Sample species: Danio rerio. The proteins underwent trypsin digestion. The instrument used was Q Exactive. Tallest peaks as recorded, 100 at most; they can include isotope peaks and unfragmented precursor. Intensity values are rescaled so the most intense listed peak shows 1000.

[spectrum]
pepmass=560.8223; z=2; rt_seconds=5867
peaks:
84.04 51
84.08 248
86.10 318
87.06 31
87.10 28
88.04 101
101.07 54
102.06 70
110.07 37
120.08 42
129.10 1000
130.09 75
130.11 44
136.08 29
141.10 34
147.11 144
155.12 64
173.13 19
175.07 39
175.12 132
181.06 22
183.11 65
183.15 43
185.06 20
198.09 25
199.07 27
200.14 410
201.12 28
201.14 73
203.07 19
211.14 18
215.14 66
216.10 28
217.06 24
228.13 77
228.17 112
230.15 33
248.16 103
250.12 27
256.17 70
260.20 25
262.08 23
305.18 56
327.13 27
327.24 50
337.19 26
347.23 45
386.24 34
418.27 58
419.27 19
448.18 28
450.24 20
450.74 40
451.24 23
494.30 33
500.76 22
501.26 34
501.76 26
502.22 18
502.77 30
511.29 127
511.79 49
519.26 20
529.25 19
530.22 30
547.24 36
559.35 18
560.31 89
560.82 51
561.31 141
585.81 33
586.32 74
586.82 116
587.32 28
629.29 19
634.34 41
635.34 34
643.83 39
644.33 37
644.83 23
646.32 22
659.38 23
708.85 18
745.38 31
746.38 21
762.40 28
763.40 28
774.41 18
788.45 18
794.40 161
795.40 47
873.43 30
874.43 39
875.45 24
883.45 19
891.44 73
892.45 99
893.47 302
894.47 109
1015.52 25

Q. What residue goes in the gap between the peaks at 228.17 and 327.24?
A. Taking the difference yields 99.07, in agreement with valine (V), residue mass 99.07.

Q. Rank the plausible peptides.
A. VKVGNEFVTK
Match probability: 99%

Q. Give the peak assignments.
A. 84.04 = immonium E-H2O; 84.08 = immonium K-NH3; 87.06 = immonium N; 102.06 = immonium E; 120.08 = immonium F; 129.10 = y1-H2O; 130.09 = y1-NH3; 130.11 = y1-H2O 13C; 147.11 = y1; 211.14 = b2-NH3; 228.17 = b2; 230.15 = y2-H2O; 248.16 = y2; 327.24 = b3; 347.23 = y3; 448.18 = internal GNEF; 494.30 = y4; 502.77 = y9-NH3++; 511.29 = y9++; 511.79 = y9++ 13C; 560.82 = precursor++; 774.41 = b7; 794.40 = y7; 795.40 = y7 13C; 875.45 = y8-H2O; 893.47 = y8; 894.47 = y8 13C